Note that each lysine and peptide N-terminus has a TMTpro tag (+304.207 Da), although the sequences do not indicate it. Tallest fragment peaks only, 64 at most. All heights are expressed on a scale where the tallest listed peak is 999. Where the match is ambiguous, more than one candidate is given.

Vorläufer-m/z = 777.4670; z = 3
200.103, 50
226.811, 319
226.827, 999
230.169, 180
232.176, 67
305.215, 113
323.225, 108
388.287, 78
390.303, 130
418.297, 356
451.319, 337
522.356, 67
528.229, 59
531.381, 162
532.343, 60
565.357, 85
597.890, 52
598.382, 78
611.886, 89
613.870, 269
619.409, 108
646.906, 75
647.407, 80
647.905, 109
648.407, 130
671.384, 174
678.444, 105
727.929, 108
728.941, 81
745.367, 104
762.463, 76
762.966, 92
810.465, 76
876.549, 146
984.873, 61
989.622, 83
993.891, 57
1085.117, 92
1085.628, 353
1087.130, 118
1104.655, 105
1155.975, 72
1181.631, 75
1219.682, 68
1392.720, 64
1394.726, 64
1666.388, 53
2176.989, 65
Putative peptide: LNKFN(deam)DLPTLNK (98%)
Modifications: deamidation on N5; Monoisotopic mass: 2329.3827 Da; Share of listed intensity explained: 34%; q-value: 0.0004; Protein: 2-oxoadipate dioxygenase/decarboxylase (Bd2420, Q6MKH3); Position in protein: 172-183; Protein's organism: Bdellovibrio bacteriovorus; Precursor neutral mass: 2329.379 Da
What each peak is:
200.103, 50 unassigned
226.811, 319 unassigned
226.827, 999 unassigned
230.169, 180 unassigned
232.176, 67 unassigned
305.215, 113 cleaved tag
323.225, 108 unassigned
388.287, 78 unassigned
390.303, 130 a1
418.297, 356 b1
451.319, 337 y1
522.356, 67 unassigned
528.229, 59 unassigned
531.381, 162 unassigned
532.343, 60 b2
565.357, 85 y2
597.890, 52 unassigned
598.382, 78 unassigned
611.886, 89 unassigned
613.870, 269 b5++
619.409, 108 unassigned
646.906, 75 unassigned
647.407, 80 unassigned
647.905, 109 unassigned
648.407, 130 unassigned
671.384, 174 b6++
678.444, 105 y3
727.929, 108 b7++
728.941, 81 unassigned
745.367, 104 unassigned
762.463, 76 y4-NH3
762.966, 92 unassigned
810.465, 76 unassigned
876.549, 146 y5
984.873, 61 unassigned
989.622, 83 y6
993.891, 57 unassigned
1085.117, 92 unassigned
1085.628, 353 unassigned
1087.130, 118 unassigned
1104.655, 105 y7
1155.975, 72 unassigned
1181.631, 75 unassigned
1219.682, 68 y8
1392.720, 64 unassigned
1394.726, 64 unassigned
1666.388, 53 unassigned
2176.989, 65 unassigned

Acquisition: Proteins were proteolysed with trypsin. The mass spectrometer was Orbitrap Fusion Lumos.